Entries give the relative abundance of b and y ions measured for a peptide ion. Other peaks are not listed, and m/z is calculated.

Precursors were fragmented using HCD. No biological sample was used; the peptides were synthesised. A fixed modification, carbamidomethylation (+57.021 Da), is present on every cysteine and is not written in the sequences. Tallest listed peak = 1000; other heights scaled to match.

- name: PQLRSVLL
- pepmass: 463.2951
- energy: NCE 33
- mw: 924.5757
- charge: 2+
mz,Intensity,label
132.102,300,y1
226.119,260,b2
245.186,200,y2
248.156,40,b4 2+
291.672,240,b5 2+
339.203,20,b3
341.206,570,b6 2+
397.748,170,b7 2+
495.304,60,b4
582.336,240,b5
587.388,150,y5
681.404,1000,b6
700.472,710,y6
794.488,420,b7
828.530,790,y7

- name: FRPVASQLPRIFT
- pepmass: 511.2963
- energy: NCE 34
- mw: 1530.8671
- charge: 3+
mz,Intensity,label
120.066,100,y1
250.653,20,b4 2+
267.134,20,y2
286.171,70,b5 2+
304.177,70,b2
317.190,50,y5 2+
329.687,50,b6 2+
393.716,20,b7 2+
450.259,10,b8 2+
500.298,110,b4
536.319,20,y4
571.335,230,b5
576.835,180,b10 2+
633.372,1000,y5
658.367,110,b6
692.907,100,y12 2+
706.912,60,b12 2+
746.456,140,y6
786.426,390,b7
874.515,20,y7
899.510,30,b8

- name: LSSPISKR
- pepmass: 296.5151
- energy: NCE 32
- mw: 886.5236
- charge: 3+
mz,Intensity,label
175.119,610,y1
201.123,20,b2
252.169,30,y4 2+
300.695,420,y5 2+
303.214,120,y2
344.211,50,y6 2+
390.246,1000,y3
503.330,860,y4
600.383,700,y5

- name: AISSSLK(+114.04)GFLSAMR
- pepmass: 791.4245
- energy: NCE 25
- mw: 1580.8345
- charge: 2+
mz,Intensity,label
175.119,130,y1
185.128,100,b2
272.160,70,b3
306.159,90,y2
377.197,110,y3
446.225,100,b5
464.229,350,y4
512.274,50,y8 2+
559.309,80,b6
568.816,90,y9 2+
577.313,160,y5
612.332,90,y10 2+
655.848,230,y11 2+
699.364,900,y12 2+
724.381,120,y6
755.906,50,y13 2+
781.403,1000,y7
801.446,380,b7
858.468,90,b8
1005.536,90,b9
1023.540,470,y8
1118.620,200,b10
1136.625,180,y9
1205.652,100,b11
1223.656,210,y10
1310.688,60,y11
1397.721,200,y12
1407.730,50,b13

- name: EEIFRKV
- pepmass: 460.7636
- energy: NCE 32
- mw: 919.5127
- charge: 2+
mz,Intensity,label
259.092,270,b2
275.179,100,y4 2+
331.721,110,y5 2+
396.242,40,y6 2+
402.282,450,y3
549.351,1000,y4
662.435,430,y5
791.477,100,y6

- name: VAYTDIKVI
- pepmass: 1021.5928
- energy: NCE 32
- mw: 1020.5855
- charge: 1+
mz,Intensity,label
171.113,100,b2
231.170,40,y2
334.176,260,b3
359.265,410,y3
435.224,120,b4
472.349,110,y4
550.251,1000,b5
587.376,40,y5
663.335,360,b6
688.424,40,y6
791.430,210,b7
851.487,30,y7
890.498,710,b8